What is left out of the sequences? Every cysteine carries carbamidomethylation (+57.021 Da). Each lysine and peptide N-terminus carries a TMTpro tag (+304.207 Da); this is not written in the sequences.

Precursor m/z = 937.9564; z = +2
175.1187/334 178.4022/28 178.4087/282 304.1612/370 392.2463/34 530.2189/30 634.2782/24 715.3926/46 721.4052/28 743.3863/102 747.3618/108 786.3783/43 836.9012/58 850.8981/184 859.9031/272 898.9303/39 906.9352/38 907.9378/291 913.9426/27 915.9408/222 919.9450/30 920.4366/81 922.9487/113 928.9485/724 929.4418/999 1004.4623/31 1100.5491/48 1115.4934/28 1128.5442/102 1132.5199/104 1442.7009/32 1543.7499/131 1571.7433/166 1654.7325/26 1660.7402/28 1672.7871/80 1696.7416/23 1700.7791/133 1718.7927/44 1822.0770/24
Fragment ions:
y1 175.1187
y2 304.1612
b1 392.2463
y4-NH3 530.2189
y5 634.2782
a4 715.3926
b4 743.3863
y6 747.3618
parent-H2O++ 928.9485
parent-NH3++ 929.4418
y9 1004.4623
a8 1100.5491
y10-NH3 1115.4934
b8 1128.5442
y10 1132.5199
b11 1442.7009
a12 1543.7499
b12 1571.7433
a13 1672.7871
b13 1700.7791
Candidates, best first: {"SVTEQGAELSNEER and a sodium ion in place of a proton (+21.982 Da), position not fixed by the fragments": "probable"}
Source protein: 14-3-3 protein zeta/delta (YWHAZ, P63104)
Species: Homo sapiens
Precursor neutral mass: 1873.898 Da

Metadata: Origin (species): Homo sapiens. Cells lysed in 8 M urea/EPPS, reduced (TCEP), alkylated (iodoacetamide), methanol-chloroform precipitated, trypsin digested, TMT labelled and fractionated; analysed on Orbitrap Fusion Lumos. The protease used was trypsin. Measured on Orbitrap Fusion Lumos (HCD).